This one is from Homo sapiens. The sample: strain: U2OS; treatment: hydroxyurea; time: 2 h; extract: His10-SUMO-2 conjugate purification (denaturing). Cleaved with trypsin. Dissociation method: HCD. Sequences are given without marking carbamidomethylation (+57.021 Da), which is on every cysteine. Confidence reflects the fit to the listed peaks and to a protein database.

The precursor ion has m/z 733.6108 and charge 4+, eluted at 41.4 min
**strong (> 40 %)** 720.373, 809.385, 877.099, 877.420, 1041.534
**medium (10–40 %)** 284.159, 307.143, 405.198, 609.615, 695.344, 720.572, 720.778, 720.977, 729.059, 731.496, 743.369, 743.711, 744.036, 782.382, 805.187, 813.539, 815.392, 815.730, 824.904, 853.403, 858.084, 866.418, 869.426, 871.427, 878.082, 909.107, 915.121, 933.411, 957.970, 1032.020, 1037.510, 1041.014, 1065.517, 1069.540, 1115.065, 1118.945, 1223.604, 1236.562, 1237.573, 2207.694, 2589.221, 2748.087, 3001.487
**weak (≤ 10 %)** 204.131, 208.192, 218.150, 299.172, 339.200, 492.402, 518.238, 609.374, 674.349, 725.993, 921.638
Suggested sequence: STLGQTDFPAHSRKPAPSNEPEYLCK at M+1
How sure: 90%
Competing matches: none in contention
Modifications: only the fixed ones
Molecular formula: C127H196N36O42S
Theoretical neutral mass: 2929.4029 Da
Explained intensity: 25%
Bond coverage: 7 of 25
Species: Homo sapiens
Fragment matches: y6 = 809.385, y2 = 307.143, b3-18 = 284.159, y21^3 13C = 815.730, y18^2 = 1041.014, y19^3 = 743.369, y10 13C = 1237.573, y10 = 1236.562, y22^3 = 858.084, y21^3 = 815.392, y6^2 = 405.198, y18-18^2 = 1032.020, internal-LGQ = 299.172